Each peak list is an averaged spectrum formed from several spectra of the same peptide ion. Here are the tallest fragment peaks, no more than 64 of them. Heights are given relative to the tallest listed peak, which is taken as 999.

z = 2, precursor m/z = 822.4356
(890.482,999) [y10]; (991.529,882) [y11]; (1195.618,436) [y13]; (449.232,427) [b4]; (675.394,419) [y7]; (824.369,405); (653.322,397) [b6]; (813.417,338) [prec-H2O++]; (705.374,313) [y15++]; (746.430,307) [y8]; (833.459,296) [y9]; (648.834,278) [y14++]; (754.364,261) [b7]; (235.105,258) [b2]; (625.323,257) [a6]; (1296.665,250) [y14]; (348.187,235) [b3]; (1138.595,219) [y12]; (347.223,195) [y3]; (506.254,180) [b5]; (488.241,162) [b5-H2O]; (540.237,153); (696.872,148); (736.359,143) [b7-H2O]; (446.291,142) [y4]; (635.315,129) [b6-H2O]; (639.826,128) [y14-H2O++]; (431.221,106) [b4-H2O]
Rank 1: AYLTGFTGSAGTAVVTK
P(correct): 0.99
Chemical formula: C74H118N18O24
Explained intensity: 92%
Residues the ladder does not order: A1-Y2, G11-A13, V15-K17

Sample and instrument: Sample species: Zea mays. The spectra were recorded with CID fragmentation.